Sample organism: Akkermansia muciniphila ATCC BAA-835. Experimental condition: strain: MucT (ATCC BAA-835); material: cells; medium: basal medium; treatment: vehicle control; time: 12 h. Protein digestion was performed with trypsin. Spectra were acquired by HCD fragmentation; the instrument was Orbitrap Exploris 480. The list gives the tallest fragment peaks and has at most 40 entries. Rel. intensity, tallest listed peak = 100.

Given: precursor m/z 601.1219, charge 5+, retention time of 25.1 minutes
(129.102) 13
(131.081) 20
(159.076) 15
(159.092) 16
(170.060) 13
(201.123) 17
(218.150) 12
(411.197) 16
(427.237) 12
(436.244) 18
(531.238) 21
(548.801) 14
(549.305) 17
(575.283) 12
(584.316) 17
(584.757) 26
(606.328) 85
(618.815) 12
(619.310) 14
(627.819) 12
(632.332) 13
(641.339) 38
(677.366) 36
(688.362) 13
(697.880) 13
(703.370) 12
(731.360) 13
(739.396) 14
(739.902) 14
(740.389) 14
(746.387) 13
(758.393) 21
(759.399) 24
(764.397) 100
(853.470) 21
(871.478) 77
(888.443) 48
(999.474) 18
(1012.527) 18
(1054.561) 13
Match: EVLAHHAIPAGANLTVKDGETISAGTMVAK
Confidence: probable
Mods: none
Chemical formula: C130H217N37O42S
Error: +1.0 ppm
Share of listed intensity explained: 69%
Taxon: Akkermansia muciniphila
Order not fixed by the main ion series: E1-A7, P9-G11, T15-E20, T21-I22, T26-V28, A29-K30
Interpreted peaks:
218.150	y2 +AK
549.305	y5 +TMV
606.328	y6 +G
677.366	y7 +A
764.397	y8 +S
758.393	b7
871.478	b8 +I
436.244	b8(2+)
548.801	b11(2+) +PAG
584.316	b12(2+) +A
641.339	b13(2+) +N
697.880	b14(2+) +L
1012.527	b20(2+)
129.102	y1-18
746.387	y8-18
740.389	b7-18
853.470	b8-18
427.237	b8-18(2+)
739.396	b15-18(2+)
201.123	a2
131.081	internal SA-28
159.076	internal SA
411.197	internal PAGAN
739.902	b15-18(2+) M+1